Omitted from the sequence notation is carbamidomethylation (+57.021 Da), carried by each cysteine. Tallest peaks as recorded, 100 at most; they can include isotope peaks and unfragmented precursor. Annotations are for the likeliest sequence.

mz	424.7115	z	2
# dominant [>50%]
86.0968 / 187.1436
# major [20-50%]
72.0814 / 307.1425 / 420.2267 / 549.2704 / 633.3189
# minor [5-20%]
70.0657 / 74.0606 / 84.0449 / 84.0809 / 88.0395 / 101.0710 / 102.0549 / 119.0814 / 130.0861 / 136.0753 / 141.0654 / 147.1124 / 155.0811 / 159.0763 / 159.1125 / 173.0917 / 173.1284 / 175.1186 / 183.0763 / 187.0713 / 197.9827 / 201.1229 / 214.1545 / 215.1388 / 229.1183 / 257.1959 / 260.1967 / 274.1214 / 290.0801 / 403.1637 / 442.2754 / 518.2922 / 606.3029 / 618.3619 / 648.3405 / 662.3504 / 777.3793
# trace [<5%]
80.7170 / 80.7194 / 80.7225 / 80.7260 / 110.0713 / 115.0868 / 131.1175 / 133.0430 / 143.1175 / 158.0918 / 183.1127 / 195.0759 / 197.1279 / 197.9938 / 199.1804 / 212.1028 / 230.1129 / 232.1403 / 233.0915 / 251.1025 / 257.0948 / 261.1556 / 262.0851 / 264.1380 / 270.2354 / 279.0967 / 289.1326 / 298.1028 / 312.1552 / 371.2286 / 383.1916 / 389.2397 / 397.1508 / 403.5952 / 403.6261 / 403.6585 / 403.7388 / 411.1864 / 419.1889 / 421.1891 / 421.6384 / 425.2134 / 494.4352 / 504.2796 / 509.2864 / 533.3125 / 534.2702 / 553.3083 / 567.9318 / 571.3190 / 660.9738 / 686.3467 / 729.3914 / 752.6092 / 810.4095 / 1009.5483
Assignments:
* 147.1124 = y(1)
* 260.1967 = y(2)
* 389.2397 = y(3)
* 549.2704 = y(4)
* 662.3504 = y(5)
* 777.3793 = y(6)
* 187.0713 = b(2)
* 130.0861 = y(1)-NH3
* 371.2286 = y(3)-H2O
* 159.0763 = a(2)
* 403.1637 = int. LCE
* 84.0449 = imm E-H2O
* 84.0809 = imm K-NH3
* 86.0968 = imm L/I
* 88.0395 = imm D
* 102.0549 = imm E
* 133.0430 = imm C(cam)
Match: ADLCEIK [almost certain]
PTMs: only the fixed ones
Monoisotopic mass: 847.4110 Da
Matched intensity: 31%
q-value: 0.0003
Precursor neutral mass: 847.408 Da
Residues whose order the peaks leave open: none

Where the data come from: Sample origin: Schistosoma mansoni. Sample details: material: esophageal fragment of adult worm; time: adult, 45 days after mouse infection. Proteins were subjected to digestion with trypsin. Instrument: Q Exactive HF.